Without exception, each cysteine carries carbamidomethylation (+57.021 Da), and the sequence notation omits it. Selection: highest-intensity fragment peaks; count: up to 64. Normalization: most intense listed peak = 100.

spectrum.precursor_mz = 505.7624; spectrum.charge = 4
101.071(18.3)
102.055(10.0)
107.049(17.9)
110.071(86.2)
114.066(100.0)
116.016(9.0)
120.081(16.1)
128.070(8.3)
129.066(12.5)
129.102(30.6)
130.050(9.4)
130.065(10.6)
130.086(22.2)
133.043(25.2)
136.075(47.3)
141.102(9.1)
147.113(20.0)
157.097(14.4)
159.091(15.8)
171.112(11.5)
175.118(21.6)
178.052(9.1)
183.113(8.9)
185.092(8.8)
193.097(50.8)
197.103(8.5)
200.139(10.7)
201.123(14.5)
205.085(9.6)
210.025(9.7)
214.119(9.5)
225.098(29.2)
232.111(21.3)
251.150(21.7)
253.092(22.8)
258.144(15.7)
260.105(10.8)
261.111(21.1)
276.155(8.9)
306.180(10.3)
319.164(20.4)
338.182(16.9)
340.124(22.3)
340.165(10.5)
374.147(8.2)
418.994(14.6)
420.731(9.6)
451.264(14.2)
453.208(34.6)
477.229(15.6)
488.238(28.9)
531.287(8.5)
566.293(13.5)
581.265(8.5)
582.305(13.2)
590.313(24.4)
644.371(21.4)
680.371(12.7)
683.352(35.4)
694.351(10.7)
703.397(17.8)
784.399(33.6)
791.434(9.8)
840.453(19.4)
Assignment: LSHDLQCVNIHLLSNEK
Match confidence: 99%
Calculated mass: 2019.0208 Da; Error: -0.1 ppm; Matched intensity: 38%; Bond coverage: 11 of 16; Observed mass: 2019.020 Da
Annotation:
* 101.07 = immonium Q
* 102.06 = immonium E
* 110.07 = immonium H
* 129.10 = y(1)-H2O
* 130.09 = y(1)-NH3
* 133.04 = immonium C(cam)
* 147.11 = y(1)
* 183.11 = b(2)-H2O
* 201.12 = b(2)
* 258.14 = y(2)-H2O
* 276.16 = y(2)
* 338.18 = b(3)
* 340.12 = internal SHD
* 374.15 = internal CVN
* 420.73 = y(7)^2
* 451.26 = internal HLLS
* 453.21 = b(4)
* 477.23 = y(4)
* 566.29 = b(5)
* 590.31 = y(5)
* 694.35 = b(6)
* 703.40 = y(6)
* 840.45 = y(7)

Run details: The specimen is from Rattus norvegicus. Conditions of this sample: method: nanoLC-MS/MS, data-dependent acquisition, label-free. The proteins had been digested by trypsin.